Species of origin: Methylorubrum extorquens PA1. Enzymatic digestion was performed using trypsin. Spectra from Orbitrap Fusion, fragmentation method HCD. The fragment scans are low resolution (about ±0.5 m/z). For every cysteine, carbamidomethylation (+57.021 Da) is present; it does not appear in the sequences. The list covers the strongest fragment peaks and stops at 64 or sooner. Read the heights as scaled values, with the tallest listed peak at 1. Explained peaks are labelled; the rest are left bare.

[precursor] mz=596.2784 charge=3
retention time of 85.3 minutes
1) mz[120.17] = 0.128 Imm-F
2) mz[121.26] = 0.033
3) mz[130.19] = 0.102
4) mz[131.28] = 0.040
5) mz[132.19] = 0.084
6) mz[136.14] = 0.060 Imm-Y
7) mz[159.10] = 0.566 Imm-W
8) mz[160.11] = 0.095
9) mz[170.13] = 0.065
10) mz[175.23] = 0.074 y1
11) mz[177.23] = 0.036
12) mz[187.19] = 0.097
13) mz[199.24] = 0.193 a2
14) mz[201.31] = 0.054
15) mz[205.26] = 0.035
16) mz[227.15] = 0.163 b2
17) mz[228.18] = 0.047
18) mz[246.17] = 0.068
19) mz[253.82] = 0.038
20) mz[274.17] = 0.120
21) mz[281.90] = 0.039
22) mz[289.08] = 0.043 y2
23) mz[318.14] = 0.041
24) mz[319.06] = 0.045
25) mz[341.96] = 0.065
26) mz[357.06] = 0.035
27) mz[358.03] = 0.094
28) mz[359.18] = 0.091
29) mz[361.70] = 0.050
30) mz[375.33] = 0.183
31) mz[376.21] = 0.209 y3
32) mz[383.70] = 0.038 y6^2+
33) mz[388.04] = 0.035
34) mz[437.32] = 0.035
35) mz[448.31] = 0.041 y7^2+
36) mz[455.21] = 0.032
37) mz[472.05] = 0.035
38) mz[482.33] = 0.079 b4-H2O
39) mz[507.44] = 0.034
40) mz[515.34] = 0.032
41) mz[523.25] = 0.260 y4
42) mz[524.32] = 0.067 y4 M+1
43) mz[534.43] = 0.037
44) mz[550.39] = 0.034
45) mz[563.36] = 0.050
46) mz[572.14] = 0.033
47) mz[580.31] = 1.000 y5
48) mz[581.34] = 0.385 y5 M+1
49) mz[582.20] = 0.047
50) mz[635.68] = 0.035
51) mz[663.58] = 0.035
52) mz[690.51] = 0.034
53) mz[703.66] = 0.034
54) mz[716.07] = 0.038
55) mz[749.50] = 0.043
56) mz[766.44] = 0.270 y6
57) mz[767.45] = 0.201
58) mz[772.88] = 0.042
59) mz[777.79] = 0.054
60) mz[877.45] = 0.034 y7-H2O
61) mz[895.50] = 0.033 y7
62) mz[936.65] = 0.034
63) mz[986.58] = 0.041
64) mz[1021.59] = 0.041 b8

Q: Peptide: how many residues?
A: Its length is 14 residues.

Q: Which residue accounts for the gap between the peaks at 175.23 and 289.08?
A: That is a gap of 113.85, so it matches asparagine (N) (residue mass 114.04).

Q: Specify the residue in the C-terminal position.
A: Arginine [R].

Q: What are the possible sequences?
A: ILSWYDNEWGFSNR 99%

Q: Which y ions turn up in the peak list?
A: y1, y2, y3, y4, y5, y6 and y7.

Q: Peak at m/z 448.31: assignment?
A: For m/z 448.31, the assignment is y7^2+: the last 7 residues (EWGFSNR), charge 2+.

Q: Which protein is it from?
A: Glyceraldehyde-3-phosphate dehydrogenase (gapA, A0A1P8QU99), residues 310 to 323; the same sequence is also encoded elsewhere (other genes: 1).

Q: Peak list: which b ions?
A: b2 and b8.